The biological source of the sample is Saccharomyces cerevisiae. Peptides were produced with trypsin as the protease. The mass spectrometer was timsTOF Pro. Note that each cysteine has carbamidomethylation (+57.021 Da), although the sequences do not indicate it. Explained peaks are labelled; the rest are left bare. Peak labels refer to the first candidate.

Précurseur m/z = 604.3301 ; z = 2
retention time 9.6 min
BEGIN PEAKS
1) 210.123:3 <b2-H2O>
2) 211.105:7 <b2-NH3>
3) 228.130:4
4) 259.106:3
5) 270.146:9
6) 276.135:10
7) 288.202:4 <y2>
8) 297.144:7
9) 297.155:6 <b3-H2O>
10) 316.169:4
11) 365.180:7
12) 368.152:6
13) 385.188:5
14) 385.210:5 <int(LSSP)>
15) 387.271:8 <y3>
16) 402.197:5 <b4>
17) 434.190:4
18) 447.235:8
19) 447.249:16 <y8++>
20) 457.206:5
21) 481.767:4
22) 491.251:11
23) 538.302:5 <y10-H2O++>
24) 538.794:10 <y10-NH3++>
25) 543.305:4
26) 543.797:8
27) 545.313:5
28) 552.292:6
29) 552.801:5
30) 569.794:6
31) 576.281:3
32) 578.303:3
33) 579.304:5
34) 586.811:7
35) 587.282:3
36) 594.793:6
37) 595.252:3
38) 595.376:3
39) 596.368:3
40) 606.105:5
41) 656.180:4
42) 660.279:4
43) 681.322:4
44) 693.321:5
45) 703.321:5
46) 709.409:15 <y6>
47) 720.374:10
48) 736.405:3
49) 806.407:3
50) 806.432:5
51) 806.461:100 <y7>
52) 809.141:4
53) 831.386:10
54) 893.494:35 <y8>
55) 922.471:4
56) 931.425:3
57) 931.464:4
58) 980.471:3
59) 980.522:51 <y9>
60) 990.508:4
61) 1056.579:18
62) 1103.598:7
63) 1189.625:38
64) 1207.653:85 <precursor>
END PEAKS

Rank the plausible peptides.
NLSSPNAHVIR
Posterior probability: 99%
Lower-ranked matches: n/a

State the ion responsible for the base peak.
For m/z 806.461, the assignment is y7: the last 7 residues (PNAHVIR), charge 1+.

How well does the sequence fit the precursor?
Calc. m/z 604.3307, error -1.1 ppm.

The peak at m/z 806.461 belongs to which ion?
m/z 806.461 is assigned as y7, that is, the last 7 residues (PNAHVIR), charge 1+.

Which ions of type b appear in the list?
b4.